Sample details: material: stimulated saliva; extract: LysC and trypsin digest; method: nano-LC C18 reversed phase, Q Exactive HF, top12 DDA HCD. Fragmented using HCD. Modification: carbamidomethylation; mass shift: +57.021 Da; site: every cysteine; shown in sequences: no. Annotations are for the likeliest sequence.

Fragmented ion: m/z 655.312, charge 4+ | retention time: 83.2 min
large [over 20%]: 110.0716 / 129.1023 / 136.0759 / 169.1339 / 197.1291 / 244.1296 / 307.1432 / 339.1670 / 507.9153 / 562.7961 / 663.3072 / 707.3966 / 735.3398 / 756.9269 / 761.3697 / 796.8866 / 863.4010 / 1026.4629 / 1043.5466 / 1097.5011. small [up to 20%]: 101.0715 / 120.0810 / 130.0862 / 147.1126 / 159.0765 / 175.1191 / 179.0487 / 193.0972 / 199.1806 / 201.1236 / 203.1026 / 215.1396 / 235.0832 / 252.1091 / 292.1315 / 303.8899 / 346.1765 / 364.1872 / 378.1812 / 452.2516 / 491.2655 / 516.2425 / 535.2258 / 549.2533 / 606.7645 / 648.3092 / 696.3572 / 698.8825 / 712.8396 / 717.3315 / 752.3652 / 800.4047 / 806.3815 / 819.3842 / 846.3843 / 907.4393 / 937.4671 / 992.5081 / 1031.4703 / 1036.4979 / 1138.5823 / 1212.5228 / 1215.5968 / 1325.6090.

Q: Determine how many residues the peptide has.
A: It has 24 residues.

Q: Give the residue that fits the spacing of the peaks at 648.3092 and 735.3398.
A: The distance between the peaks is 87.0306, which fits the residue mass of serine (S), 87.0320.

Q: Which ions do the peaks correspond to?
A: 110.0716 is H immonium | 129.1023 is y1-H2O | 130.0862 is y1-NH3 | 136.0759 is Y immonium | 147.1126 is y1 | 159.0765 is int(SA) | 169.1339 is int(PV-CO) | 197.1291 is int(PV) | 201.1236 is int(IS) | 235.0832 is b2-NH3 | 252.1091 is b2 | 292.1315 is int(AGY) | 307.1432 is y2 | 378.1812 is y3 | 491.2655 is y4 | 507.9153 is y13+++ | 535.2258 is b5 | 549.2533 is b11++ | 606.7645 is y10++ | 648.3092 is b6 | 663.3072 is y11++ | 712.8396 is y12++ | 717.3315 is b7-H2O | 735.3398 is b7 | 752.3652 is b15-H2O++ | 761.3697 is b15++ | 796.8866 is y14++ | 800.4047 is y7 | 806.3815 is b8 | 863.4010 is b9 | 937.4671 is y8 | 1026.4629 is b10 | 1097.5011 is b11 | 1212.5228 is y10 | 1325.6090 is y11

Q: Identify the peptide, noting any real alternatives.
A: NHPGQ(+0.98)ISAGYAPVLDCHTAHIACK (95%)

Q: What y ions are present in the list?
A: y1, y2, y3, y4, y7, y8, y10, y11, y12, y13 and y14.

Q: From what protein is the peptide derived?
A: Elongation factor 1-alpha 1 (EEF1A1, P68104), residues 348 to 371.